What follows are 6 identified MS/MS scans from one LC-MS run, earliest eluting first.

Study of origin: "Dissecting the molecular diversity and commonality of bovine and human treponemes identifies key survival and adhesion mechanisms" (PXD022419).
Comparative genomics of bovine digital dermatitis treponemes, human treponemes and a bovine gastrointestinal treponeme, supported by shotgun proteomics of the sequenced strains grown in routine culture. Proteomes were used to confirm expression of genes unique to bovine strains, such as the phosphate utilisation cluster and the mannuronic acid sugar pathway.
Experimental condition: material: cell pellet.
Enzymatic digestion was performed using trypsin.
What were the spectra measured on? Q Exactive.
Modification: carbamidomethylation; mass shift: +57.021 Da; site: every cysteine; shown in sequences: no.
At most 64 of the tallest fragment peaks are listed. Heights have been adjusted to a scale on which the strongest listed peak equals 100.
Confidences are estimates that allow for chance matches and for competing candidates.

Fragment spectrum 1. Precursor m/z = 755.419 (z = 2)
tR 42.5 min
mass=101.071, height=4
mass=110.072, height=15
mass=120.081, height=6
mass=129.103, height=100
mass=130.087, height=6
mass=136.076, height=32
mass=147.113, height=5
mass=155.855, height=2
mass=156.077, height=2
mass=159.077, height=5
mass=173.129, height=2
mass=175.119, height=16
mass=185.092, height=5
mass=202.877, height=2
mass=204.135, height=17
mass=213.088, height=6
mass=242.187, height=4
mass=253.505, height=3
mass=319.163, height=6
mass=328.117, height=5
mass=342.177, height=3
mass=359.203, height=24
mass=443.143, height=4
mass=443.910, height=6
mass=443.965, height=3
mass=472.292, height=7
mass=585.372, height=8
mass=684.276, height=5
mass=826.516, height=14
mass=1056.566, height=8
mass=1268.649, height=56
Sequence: LKPDDDQLLLPSR
Est. probability: 98%
Other possibilities: n/a
Peaks accounted for:
mass=101.071, height=4 imm(Q)
mass=110.072, height=15 unknown
mass=120.081, height=6 unknown
mass=129.103, height=100 unknown
mass=130.087, height=6 unknown
mass=136.076, height=32 unknown
mass=147.113, height=5 unknown
mass=155.855, height=2 unknown
mass=156.077, height=2 unknown
mass=159.077, height=5 unknown
mass=173.129, height=2 unknown
mass=175.119, height=16 y1
mass=185.092, height=5 unknown
mass=202.877, height=2 unknown
mass=204.135, height=17 unknown
mass=213.088, height=6 unknown
mass=242.187, height=4 b2
mass=253.505, height=3 unknown
mass=319.163, height=6 unknown
mass=328.117, height=5 PDD internal
mass=342.177, height=3 y3-NH3
mass=359.203, height=24 y3
mass=443.143, height=4 PDDD internal
mass=443.910, height=6 unknown
mass=443.965, height=3 unknown
mass=472.292, height=7 y4
mass=585.372, height=8 y5
mass=684.276, height=5 unknown
mass=826.516, height=14 y7
mass=1056.566, height=8 y9
mass=1268.649, height=56 y11

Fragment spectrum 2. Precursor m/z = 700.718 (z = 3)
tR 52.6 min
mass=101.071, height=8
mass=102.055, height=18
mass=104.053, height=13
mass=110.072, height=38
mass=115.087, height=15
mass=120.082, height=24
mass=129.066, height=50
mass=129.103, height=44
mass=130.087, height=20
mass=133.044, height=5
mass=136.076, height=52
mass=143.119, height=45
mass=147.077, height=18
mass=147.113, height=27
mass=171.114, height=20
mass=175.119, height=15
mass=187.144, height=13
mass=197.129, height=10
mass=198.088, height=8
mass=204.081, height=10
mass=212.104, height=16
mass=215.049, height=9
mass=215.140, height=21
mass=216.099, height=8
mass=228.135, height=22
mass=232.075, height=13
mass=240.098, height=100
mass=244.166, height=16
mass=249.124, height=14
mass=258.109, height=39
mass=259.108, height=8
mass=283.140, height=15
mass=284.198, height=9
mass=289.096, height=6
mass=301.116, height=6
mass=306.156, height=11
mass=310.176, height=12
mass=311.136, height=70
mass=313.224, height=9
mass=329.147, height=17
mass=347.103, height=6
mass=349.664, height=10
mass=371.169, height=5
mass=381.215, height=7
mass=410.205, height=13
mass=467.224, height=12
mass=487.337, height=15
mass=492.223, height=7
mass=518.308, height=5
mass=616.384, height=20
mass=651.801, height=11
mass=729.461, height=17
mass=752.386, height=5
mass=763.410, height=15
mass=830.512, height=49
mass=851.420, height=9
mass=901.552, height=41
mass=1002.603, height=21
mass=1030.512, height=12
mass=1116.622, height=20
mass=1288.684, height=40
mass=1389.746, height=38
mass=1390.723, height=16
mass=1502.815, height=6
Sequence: EQAVGILTGDNTATLEALRK
Est. probability: 99%
Other possibilities: n/a
Peaks accounted for:
mass=101.071, height=8 imm(Q)
mass=102.055, height=18 a1
mass=104.053, height=13 unknown
mass=110.072, height=38 unknown
mass=115.087, height=15 unknown
mass=120.082, height=24 unknown
mass=129.066, height=50 unknown
mass=129.103, height=44 y1-H2O
mass=130.087, height=20 y1-NH3
mass=133.044, height=5 unknown
mass=136.076, height=52 unknown
mass=143.119, height=45 AV-CO internal
mass=147.077, height=18 unknown
mass=147.113, height=27 y1
mass=171.114, height=20 AV internal
mass=175.119, height=15 unknown
mass=187.144, height=13 LT-CO internal
mass=197.129, height=10 LT-H2O internal
mass=198.088, height=8 NT-H2O internal
mass=204.081, height=10 unknown
mass=212.104, height=16 unknown
mass=215.049, height=9 unknown
mass=215.140, height=21 LT internal
mass=216.099, height=8 NT internal
mass=228.135, height=22 AVG internal
mass=232.075, height=13 unknown
mass=240.098, height=100 b2-H2O
mass=244.166, height=16 y4 2+
mass=249.124, height=14 unknown
mass=258.109, height=39 b2
mass=259.108, height=8 unknown
mass=283.140, height=15 unknown
mass=284.198, height=9 GIL internal
mass=289.096, height=6 unknown
mass=301.116, height=6 unknown
mass=306.156, height=11 unknown
mass=310.176, height=12 unknown
mass=311.136, height=70 b3-H2O
mass=313.224, height=9 unknown
mass=329.147, height=17 b3
mass=347.103, height=6 unknown
mass=349.664, height=10 unknown
mass=371.169, height=5 unknown
mass=381.215, height=7 unknown
mass=410.205, height=13 b4-H2O
mass=467.224, height=12 b5-H2O
mass=487.337, height=15 y4
mass=492.223, height=7 unknown
mass=518.308, height=5 unknown
mass=616.384, height=20 y5
mass=651.801, height=11 unknown
mass=729.461, height=17 y6
mass=752.386, height=5 unknown
mass=763.410, height=15 unknown
mass=830.512, height=49 y7
mass=851.420, height=9 unknown
mass=901.552, height=41 y8
mass=1002.603, height=21 y9
mass=1030.512, height=12 unknown
mass=1116.622, height=20 y10
mass=1288.684, height=40 y12
mass=1389.746, height=38 y13
mass=1390.723, height=16 unknown
mass=1502.815, height=6 y14

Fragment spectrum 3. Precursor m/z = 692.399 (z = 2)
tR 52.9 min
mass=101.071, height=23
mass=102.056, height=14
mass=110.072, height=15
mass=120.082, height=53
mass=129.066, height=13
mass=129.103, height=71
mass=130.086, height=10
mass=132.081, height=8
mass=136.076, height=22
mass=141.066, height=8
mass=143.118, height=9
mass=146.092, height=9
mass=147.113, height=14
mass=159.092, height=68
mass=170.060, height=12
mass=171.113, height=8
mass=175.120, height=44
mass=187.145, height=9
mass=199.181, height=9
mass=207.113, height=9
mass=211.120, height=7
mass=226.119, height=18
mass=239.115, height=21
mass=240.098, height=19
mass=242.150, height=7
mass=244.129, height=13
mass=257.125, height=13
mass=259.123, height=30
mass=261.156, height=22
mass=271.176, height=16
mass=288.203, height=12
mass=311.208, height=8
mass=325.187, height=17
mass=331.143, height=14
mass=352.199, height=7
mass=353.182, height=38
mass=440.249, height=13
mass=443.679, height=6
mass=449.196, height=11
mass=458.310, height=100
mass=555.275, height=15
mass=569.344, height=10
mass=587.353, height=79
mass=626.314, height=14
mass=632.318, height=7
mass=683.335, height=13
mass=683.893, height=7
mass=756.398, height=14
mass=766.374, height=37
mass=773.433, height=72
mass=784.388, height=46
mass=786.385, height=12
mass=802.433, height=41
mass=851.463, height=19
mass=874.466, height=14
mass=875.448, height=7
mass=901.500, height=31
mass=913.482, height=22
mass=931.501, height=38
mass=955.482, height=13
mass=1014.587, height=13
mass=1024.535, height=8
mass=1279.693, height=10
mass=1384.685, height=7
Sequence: QQIIVGIEELNK
Est. probability: 99%
Other possibilities: n/a
Peaks accounted for:
mass=101.071, height=23 a1
mass=102.056, height=14 imm(E)
mass=110.072, height=15 unknown
mass=120.082, height=53 unknown
mass=129.066, height=13 unknown
mass=129.103, height=71 y1-H2O
mass=130.086, height=10 y1-NH3
mass=132.081, height=8 unknown
mass=136.076, height=22 unknown
mass=141.066, height=8 unknown
mass=143.118, height=9 unknown
mass=146.092, height=9 unknown
mass=147.113, height=14 y1
mass=159.092, height=68 unknown
mass=170.060, height=12 unknown
mass=171.113, height=8 unknown
mass=175.120, height=44 unknown
mass=187.145, height=9 unknown
mass=199.181, height=9 unknown
mass=207.113, height=9 unknown
mass=211.120, height=7 unknown
mass=226.119, height=18 unknown
mass=239.115, height=21 b2-H2O
mass=240.098, height=19 b2-NH3
mass=242.150, height=7 unknown
mass=244.129, height=13 y2-NH3
mass=257.125, height=13 b2
mass=259.123, height=30 unknown
mass=261.156, height=22 y2
mass=271.176, height=16 unknown
mass=288.203, height=12 unknown
mass=311.208, height=8 unknown
mass=325.187, height=17 unknown
mass=331.143, height=14 unknown
mass=352.199, height=7 b3-H2O
mass=353.182, height=38 b3-NH3
mass=440.249, height=13 unknown
mass=443.679, height=6 unknown
mass=449.196, height=11 unknown
mass=458.310, height=100 unknown
mass=555.275, height=15 unknown
mass=569.344, height=10 unknown
mass=587.353, height=79 unknown
mass=626.314, height=14 unknown
mass=632.318, height=7 y5
mass=683.335, height=13 unknown
mass=683.893, height=7 p-NH3 2+
mass=756.398, height=14 unknown
mass=766.374, height=37 unknown
mass=773.433, height=72 unknown
mass=784.388, height=46 unknown
mass=786.385, height=12 unknown
mass=802.433, height=41 y7
mass=851.463, height=19 unknown
mass=874.466, height=14 unknown
mass=875.448, height=7 unknown
mass=901.500, height=31 y8
mass=913.482, height=22 unknown
mass=931.501, height=38 unknown
mass=955.482, height=13 unknown
mass=1014.587, height=13 y9
mass=1024.535, height=8 unknown
mass=1279.693, height=10 unknown
mass=1384.685, height=7 unknown

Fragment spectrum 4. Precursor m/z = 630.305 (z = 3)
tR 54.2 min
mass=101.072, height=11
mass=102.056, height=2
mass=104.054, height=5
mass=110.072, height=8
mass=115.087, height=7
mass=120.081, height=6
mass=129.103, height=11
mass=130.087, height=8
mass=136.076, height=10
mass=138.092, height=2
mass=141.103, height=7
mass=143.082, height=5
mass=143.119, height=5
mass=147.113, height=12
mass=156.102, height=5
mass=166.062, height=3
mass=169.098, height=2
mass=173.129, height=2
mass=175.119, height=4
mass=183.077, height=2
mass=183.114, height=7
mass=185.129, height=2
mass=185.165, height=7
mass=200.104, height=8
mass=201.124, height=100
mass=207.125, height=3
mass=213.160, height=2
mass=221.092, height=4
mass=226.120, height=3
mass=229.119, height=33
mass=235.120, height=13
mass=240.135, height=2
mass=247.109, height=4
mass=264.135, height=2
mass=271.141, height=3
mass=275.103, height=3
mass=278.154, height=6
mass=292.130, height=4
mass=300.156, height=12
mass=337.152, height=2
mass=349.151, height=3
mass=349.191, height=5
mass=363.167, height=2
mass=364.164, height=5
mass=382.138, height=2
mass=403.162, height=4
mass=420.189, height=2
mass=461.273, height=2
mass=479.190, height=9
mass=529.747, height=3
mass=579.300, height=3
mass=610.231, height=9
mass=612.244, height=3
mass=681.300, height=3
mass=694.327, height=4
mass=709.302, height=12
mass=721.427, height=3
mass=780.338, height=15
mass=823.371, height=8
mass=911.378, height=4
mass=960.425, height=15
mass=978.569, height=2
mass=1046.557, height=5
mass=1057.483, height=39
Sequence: DLAAQYGIPHEDMVAMK
Est. probability: 99%
Other possibilities: n/a
Peaks accounted for:
mass=101.072, height=11 imm(Q)
mass=102.056, height=2 imm(E)
mass=104.054, height=5 imm(M)
mass=110.072, height=8 imm(H)
mass=115.087, height=7 AA-CO internal
mass=120.081, height=6 unknown
mass=129.103, height=11 y1-H2O
mass=130.087, height=8 y1-NH3
mass=136.076, height=10 imm(Y)
mass=138.092, height=2 unknown
mass=141.103, height=7 unknown
mass=143.082, height=5 AA internal
mass=143.119, height=5 unknown
mass=147.113, height=12 y1
mass=156.102, height=5 unknown
mass=166.062, height=3 unknown
mass=169.098, height=2 unknown
mass=173.129, height=2 unknown
mass=175.119, height=4 unknown
mass=183.077, height=2 unknown
mass=183.114, height=7 unknown
mass=185.129, height=2 LA internal
mass=185.165, height=7 unknown
mass=200.104, height=8 AQ internal
mass=201.124, height=100 a2
mass=207.125, height=3 PH-CO internal
mass=213.160, height=2 unknown
mass=221.092, height=4 YG internal
mass=226.120, height=3 unknown
mass=229.119, height=33 b2
mass=235.120, height=13 PH internal
mass=240.135, height=2 unknown
mass=247.109, height=4 unknown
mass=264.135, height=2 QY-CO internal
mass=271.141, height=3 AAQ internal
mass=275.103, height=3 unknown
mass=278.154, height=6 y2
mass=292.130, height=4 QY internal
mass=300.156, height=12 b3
mass=337.152, height=2 unknown
mass=349.151, height=3 QYG internal
mass=349.191, height=5 y3
mass=363.167, height=2 AQY internal
mass=364.164, height=5 PHE internal
mass=382.138, height=2 HED internal
mass=403.162, height=4 unknown
mass=420.189, height=2 AQYG internal
mass=461.273, height=2 unknown
mass=479.190, height=9 PHED internal
mass=529.747, height=3 unknown
mass=579.300, height=3 y5
mass=610.231, height=9 PHEDM internal
mass=612.244, height=3 unknown
mass=681.300, height=3 unknown
mass=694.327, height=4 y6
mass=709.302, height=12 PHEDMV internal
mass=721.427, height=3 unknown
mass=780.338, height=15 unknown
mass=823.371, height=8 y7
mass=911.378, height=4 unknown
mass=960.425, height=15 y8
mass=978.569, height=2 unknown
mass=1046.557, height=5 unknown
mass=1057.483, height=39 y9

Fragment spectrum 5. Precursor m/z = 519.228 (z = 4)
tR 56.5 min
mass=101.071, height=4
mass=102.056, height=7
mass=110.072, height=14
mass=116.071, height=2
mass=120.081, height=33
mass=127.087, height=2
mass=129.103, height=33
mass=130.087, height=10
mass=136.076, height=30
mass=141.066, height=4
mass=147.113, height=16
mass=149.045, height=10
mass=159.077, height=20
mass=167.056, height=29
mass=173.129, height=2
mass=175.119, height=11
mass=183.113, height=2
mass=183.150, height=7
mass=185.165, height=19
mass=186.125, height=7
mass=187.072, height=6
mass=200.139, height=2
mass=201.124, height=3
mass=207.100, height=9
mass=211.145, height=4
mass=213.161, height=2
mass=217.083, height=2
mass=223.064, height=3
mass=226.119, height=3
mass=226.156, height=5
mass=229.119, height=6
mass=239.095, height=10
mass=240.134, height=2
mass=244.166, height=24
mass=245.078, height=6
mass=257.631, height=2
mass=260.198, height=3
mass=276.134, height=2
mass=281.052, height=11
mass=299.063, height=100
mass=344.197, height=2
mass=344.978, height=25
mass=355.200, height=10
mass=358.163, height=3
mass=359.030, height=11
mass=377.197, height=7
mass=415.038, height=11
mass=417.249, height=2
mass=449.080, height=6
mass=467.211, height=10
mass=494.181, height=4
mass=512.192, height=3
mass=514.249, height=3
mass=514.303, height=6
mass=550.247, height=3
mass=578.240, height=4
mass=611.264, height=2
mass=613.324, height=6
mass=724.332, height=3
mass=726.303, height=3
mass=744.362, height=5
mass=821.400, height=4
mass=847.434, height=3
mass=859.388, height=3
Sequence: DAYSNEKEMFDMVHAMR
Est. probability: 90%
Other possibilities: n/a
Peaks accounted for:
mass=101.071, height=4 unknown
mass=102.056, height=7 imm(E)
mass=110.072, height=14 imm(H)
mass=116.071, height=2 unknown
mass=120.081, height=33 imm(F)
mass=127.087, height=2 unknown
mass=129.103, height=33 unknown
mass=130.087, height=10 unknown
mass=136.076, height=30 imm(Y)
mass=141.066, height=4 unknown
mass=147.113, height=16 unknown
mass=149.045, height=10 unknown
mass=159.077, height=20 a2
mass=167.056, height=29 unknown
mass=173.129, height=2 unknown
mass=175.119, height=11 y1
mass=183.113, height=2 unknown
mass=183.150, height=7 unknown
mass=185.165, height=19 unknown
mass=186.125, height=7 unknown
mass=187.072, height=6 b2
mass=200.139, height=2 unknown
mass=201.124, height=3 unknown
mass=207.100, height=9 unknown
mass=211.145, height=4 unknown
mass=213.161, height=2 unknown
mass=217.083, height=2 unknown
mass=223.064, height=3 unknown
mass=226.119, height=3 unknown
mass=226.156, height=5 unknown
mass=229.119, height=6 unknown
mass=239.095, height=10 unknown
mass=240.134, height=2 unknown
mass=244.166, height=24 unknown
mass=245.078, height=6 unknown
mass=257.631, height=2 y4 2+
mass=260.198, height=3 unknown
mass=276.134, height=2 unknown
mass=281.052, height=11 unknown
mass=299.063, height=100 unknown
mass=344.197, height=2 unknown
mass=344.978, height=25 unknown
mass=355.200, height=10 unknown
mass=358.163, height=3 unknown
mass=359.030, height=11 unknown
mass=377.197, height=7 y3
mass=415.038, height=11 unknown
mass=417.249, height=2 unknown
mass=449.080, height=6 unknown
mass=467.211, height=10 unknown
mass=494.181, height=4 unknown
mass=512.192, height=3 unknown
mass=514.249, height=3 y4
mass=514.303, height=6 unknown
mass=550.247, height=3 unknown
mass=578.240, height=4 unknown
mass=611.264, height=2 unknown
mass=613.324, height=6 y5
mass=724.332, height=3 unknown
mass=726.303, height=3 unknown
mass=744.362, height=5 y6
mass=821.400, height=4 unknown
mass=847.434, height=3 unknown
mass=859.388, height=3 y7

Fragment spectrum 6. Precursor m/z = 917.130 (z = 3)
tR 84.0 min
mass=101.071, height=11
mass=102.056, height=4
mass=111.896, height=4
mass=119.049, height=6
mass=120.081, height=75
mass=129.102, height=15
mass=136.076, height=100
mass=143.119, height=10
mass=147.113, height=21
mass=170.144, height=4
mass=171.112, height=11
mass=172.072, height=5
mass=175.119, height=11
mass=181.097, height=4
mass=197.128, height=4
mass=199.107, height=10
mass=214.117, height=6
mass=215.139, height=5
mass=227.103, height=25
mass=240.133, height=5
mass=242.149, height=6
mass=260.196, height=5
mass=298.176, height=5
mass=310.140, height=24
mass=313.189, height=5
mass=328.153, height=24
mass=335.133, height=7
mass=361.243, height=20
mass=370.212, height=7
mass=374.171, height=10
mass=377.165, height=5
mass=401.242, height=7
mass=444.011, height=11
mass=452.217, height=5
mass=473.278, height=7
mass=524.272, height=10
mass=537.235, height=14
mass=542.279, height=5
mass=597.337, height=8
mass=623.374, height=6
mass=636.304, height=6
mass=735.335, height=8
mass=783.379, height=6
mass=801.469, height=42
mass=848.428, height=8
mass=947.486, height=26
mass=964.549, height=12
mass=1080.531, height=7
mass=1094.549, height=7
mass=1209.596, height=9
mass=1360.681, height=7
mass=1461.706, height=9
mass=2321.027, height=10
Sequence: IPTPEFYVFYNGIEDYPETITLK
Est. probability: 85%
Other possibilities: n/a
Peaks accounted for:
mass=101.071, height=11 unknown
mass=102.056, height=4 imm(E)
mass=111.896, height=4 unknown
mass=119.049, height=6 unknown
mass=120.081, height=75 imm(F)
mass=129.102, height=15 y1-H2O
mass=136.076, height=100 imm(Y)
mass=143.119, height=10 GI-CO internal
mass=147.113, height=21 y1
mass=170.144, height=4 unknown
mass=171.112, height=11 GI internal
mass=172.072, height=5 NG internal
mass=175.119, height=11 unknown
mass=181.097, height=4 PT-H2O internal
mass=197.128, height=4 TI-H2O internal
mass=199.107, height=10 PT internal
mass=214.117, height=6 unknown
mass=215.139, height=5 TI internal
mass=227.103, height=25 PE internal
mass=240.133, height=5 unknown
mass=242.149, height=6 unknown
mass=260.196, height=5 y2
mass=298.176, height=5 unknown
mass=310.140, height=24 unknown
mass=313.189, height=5 unknown
mass=328.153, height=24 unknown
mass=335.133, height=7 YNG internal
mass=361.243, height=20 y3
mass=370.212, height=7 unknown
mass=374.171, height=10 PEF internal
mass=377.165, height=5 unknown
mass=401.242, height=7 y7 2+
mass=444.011, height=11 unknown
mass=452.217, height=5 unknown
mass=473.278, height=7 unknown
mass=524.272, height=10 unknown
mass=537.235, height=14 PEFY internal
mass=542.279, height=5 PETIT internal
mass=597.337, height=8 unknown
mass=623.374, height=6 unknown
mass=636.304, height=6 PEFYV internal
mass=735.335, height=8 PTPEFY internal
mass=783.379, height=6 unknown
mass=801.469, height=42 y7
mass=848.428, height=8 b7
mass=947.486, height=26 b8
mass=964.549, height=12 y8
mass=1080.531, height=7 unknown
mass=1094.549, height=7 b9
mass=1209.596, height=9 unknown
mass=1360.681, height=7 y12-H2O
mass=1461.706, height=9 unknown
mass=2321.027, height=10 unknown